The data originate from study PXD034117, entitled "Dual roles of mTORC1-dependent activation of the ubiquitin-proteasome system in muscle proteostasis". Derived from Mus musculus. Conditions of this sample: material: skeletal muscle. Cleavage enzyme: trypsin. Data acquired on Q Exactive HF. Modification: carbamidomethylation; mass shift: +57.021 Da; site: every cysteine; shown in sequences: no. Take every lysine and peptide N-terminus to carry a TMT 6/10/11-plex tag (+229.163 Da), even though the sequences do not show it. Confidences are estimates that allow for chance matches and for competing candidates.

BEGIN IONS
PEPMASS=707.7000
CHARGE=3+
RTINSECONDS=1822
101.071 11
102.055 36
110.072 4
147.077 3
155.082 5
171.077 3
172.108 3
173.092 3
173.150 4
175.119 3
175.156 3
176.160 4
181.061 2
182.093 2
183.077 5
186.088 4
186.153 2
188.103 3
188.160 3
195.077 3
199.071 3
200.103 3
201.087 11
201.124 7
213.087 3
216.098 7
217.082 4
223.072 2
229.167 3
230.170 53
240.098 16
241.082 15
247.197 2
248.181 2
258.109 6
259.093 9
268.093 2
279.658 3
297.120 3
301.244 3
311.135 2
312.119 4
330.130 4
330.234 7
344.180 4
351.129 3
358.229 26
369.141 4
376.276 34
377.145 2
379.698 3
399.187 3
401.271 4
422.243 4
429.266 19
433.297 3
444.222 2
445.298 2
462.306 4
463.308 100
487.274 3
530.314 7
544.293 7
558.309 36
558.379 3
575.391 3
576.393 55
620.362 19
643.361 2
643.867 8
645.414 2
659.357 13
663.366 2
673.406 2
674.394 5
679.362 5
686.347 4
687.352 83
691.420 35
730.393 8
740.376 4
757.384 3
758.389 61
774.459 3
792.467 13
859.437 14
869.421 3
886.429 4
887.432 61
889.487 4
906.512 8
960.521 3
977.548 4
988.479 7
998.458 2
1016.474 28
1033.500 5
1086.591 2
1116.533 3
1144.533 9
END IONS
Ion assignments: y1 (376.276) | y2 (463.308) | y3 (576.393) | y4 (691.420) | y5 (792.467) | y6 (906.512) | y7 (977.548) | b1 (358.229) | b2 (429.266) | b3 (558.309) | b4 (687.352) | b5 (758.389) | b6 (887.432) | b7 (1016.474) | b8 (1144.533) | y2-H2O (445.298) | y3-H2O (558.379) | y4-H2O (673.406) | y4-NH3 (674.394) | y5-H2O (774.459) | y6-NH3 (889.487) | y7-NH3 (960.521) | b5-H2O (740.376) | b6-H2O (869.421) | b7-H2O (998.458) | a1 (330.234) | a2 (401.271) | a3 (530.314) | a4 (659.357) | a5 (730.393) | a6 (859.437) | a7 (988.479) | a8 (1116.533) | internal QA-CO (172.108) | internal AE-CO (173.092) | internal AE-H2O (183.077) | internal AN (186.088) | internal NT-CO (188.103) | internal TN(deam)-H2O (199.071) | internal QA (200.103) | internal AE (201.087) | internal LS (201.124) | internal NT (216.098) | internal TN(deam) (217.082) | internal EQ-H2O (240.098) | internal EE-H2O (241.082) | internal EQ (258.109) | internal EE (259.093) | internal AEE-H2O (312.119) | internal AEE (330.130) | imm Q (101.071) | imm E (102.055) | cleaved tag (230.170)
Best match: QAEEAEEQANTN(deam)LSK [near certain, 99%]
PTMs: deamidation on N12 | Calculated mass: 2120.0639 Da | Error: +6.7 ppm | Intensity explained: 84% | Backbone bonds with an ion: 14 of 14 | Neutral mass: 2120.078 Da